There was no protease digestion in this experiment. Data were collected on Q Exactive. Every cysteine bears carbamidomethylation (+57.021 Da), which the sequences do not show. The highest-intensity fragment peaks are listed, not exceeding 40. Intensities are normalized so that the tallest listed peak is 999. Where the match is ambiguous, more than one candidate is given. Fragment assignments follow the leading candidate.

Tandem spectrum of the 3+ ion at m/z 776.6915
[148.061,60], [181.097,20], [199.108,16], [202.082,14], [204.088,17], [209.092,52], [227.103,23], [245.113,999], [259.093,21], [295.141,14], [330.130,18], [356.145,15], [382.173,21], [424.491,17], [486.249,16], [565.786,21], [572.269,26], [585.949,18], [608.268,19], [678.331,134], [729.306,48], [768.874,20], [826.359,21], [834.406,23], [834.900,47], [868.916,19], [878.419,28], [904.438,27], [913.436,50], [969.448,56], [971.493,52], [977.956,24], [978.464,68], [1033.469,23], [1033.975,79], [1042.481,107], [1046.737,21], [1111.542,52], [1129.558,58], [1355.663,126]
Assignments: 148.06 -> y1 +E; 245.11 -> y2 +P; 572.27 -> b5; 971.49 -> b9; 486.25 -> b9²⁺; 1129.56 -> b11 +GT; 1355.66 -> b13 +PE; 678.33 -> b13²⁺; 834.41 -> b16²⁺ +PTN; 913.44 -> b18²⁺ +SA; 977.96 -> b19²⁺ +E; 1042.48 -> b20²⁺ +E; 227.10 -> y2-H2O; 356.15 -> y3-H2O; 1111.54 -> b11-H2O; 768.87 -> b15-NH3²⁺; 868.92 -> b17-H2O²⁺; 904.44 -> b18-H2O²⁺; 969.45 -> b19-NH3²⁺; 1033.47 -> b20-H2O²⁺; 1033.98 -> b20-NH3²⁺; 181.10 -> internal-TP-H2O; 199.11 -> internal-TP; 202.08 -> internal-NS; 259.09 -> internal-EE; 330.13 -> internal-AEE
Top hit: KAQEDSRGVGTPEPTNSAEEPE
Probability: 90%
Formula: C94H150N28O41
Calculated monoisotopic mass: 2327.0513 Da
Matched intensity: 83%
Cleavages seen: 9 of 21
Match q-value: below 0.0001
Measured neutral mass: 2327.053 Da
Order not fixed by the main ion series: K1-D5, S6-V9, G10-T11, P12-E13, P14-N16, S17-A18